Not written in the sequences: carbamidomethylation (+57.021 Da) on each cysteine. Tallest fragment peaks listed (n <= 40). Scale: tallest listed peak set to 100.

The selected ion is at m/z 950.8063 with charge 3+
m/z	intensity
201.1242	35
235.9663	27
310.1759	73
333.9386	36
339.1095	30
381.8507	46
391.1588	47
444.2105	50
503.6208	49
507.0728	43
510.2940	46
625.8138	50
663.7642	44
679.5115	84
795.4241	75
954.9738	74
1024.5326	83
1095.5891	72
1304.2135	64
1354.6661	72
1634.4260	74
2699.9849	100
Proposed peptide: SLNEFLADKSYIDGTTATQADVTVYK, very likely, 90%
Precursor error: -0.0 ppm; Source protein: Translation elongation factor 1 subunit beta (EFB1, A0A1D8PM35); Protein positions: 14-39; Taxon: Candida albicans
Marked peaks: 201.1242 is b2, 310.1759 is y2, 444.2105 is b4, 510.2940 is y4, 625.8138 is b11-H2O 2+, 795.4241 is y7, 1024.5326 is y9

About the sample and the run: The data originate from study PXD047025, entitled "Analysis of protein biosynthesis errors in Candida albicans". The biological source of the sample is Candida albicans. Recorded for this sample: strain: T0; genotype: wild type; material: cells; medium: YPD; time: exponential phase (OD 1.0-1.5). enzyme=trypsin. Source instrument: Q Exactive.